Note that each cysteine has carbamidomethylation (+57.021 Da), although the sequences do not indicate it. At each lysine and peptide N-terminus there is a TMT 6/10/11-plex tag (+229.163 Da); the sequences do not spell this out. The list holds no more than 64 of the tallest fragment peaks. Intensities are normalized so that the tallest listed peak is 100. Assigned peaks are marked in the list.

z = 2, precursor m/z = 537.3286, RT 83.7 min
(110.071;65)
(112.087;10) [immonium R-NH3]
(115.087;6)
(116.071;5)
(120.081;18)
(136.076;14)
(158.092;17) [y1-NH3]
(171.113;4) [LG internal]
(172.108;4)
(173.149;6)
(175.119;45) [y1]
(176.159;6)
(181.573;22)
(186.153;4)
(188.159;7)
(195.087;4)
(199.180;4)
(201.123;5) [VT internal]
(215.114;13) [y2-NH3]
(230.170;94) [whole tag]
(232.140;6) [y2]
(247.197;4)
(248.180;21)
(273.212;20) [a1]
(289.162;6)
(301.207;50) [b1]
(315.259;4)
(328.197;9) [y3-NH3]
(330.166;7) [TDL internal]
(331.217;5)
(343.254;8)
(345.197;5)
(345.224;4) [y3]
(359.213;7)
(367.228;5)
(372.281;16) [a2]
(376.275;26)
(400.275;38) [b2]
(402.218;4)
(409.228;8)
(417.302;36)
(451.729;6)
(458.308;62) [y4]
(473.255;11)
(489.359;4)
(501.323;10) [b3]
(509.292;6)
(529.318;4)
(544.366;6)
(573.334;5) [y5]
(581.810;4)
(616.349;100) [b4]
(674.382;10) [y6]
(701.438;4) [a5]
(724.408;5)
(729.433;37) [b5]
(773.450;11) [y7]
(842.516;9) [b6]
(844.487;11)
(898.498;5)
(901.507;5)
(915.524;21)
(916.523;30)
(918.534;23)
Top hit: AVTDLLGR
Certainty: very strong, 99%
Theoretical neutral mass: 1072.6443 Da | Precursor error: -1.6 ppm | Explained intensity: 57% | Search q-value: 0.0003 | Source protein: Actin nucleation-promoting factor WASL (Wasl, Q91YD9) | Species: Mus musculus

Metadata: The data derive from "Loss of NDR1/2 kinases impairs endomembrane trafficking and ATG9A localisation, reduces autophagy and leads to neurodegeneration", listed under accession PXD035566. The sample material stems from Mus musculus. Sample details: strain: C57BL/6J background; material: hippocampus; time: postnatal day 20; extract: total proteome (phospho-enrichment flow-through), high-pH reversed-phase fraction; tmt mix: 5 control and 5 Ndr1/2 double knockout hippocampi; fraction: high-pH fraction 4. Protein cleavage by trypsin. Spectra from Orbitrap Eclipse, fragmentation method HCD.